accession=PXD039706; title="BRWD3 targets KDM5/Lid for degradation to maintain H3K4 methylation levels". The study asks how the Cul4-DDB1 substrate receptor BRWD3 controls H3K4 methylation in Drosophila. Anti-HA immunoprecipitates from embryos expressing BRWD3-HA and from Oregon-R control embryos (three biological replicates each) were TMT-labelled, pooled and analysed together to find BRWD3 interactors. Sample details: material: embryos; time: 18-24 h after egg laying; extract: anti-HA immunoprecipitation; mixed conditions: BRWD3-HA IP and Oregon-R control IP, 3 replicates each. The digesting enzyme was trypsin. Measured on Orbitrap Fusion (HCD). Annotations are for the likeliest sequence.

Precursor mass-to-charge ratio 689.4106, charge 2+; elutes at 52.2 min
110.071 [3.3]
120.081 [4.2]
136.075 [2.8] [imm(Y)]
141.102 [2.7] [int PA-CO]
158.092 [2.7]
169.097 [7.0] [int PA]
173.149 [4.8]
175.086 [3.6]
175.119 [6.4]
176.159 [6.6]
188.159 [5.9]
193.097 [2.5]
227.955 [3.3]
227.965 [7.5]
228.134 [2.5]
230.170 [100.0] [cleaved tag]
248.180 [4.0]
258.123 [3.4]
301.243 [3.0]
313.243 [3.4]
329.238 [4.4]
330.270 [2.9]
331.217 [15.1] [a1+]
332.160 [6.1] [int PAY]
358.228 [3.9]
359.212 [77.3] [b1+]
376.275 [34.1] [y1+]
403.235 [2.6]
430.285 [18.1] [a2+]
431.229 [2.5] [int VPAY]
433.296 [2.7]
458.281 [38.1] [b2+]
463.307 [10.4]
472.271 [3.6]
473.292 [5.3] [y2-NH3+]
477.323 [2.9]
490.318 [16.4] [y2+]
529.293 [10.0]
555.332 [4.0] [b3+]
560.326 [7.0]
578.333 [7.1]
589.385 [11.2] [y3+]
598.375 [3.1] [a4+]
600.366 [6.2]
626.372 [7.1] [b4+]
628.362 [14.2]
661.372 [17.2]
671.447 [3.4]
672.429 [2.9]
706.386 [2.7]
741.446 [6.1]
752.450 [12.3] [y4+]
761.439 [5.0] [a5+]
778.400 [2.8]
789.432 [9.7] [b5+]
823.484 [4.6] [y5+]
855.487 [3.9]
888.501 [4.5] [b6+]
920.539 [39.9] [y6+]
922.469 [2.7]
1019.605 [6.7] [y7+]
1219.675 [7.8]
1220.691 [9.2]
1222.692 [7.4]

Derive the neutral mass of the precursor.
Take the m/z, subtract 1.00728, multiply what remains by 2, and you get 1376.807 Da.

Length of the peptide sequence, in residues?
8 amino acid residues.

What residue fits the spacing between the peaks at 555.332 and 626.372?
Difference 71.040, in line with alanine (A) (residue mass 71.037).

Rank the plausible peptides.
[+229.1629]-EVPAYVNK[+229.1629] [99%]

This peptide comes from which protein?
1-Acylglycerol-3-phosphate O-acyltransferase 3, isoform E (Agpat3, D5AEK7), residues 317 to 324.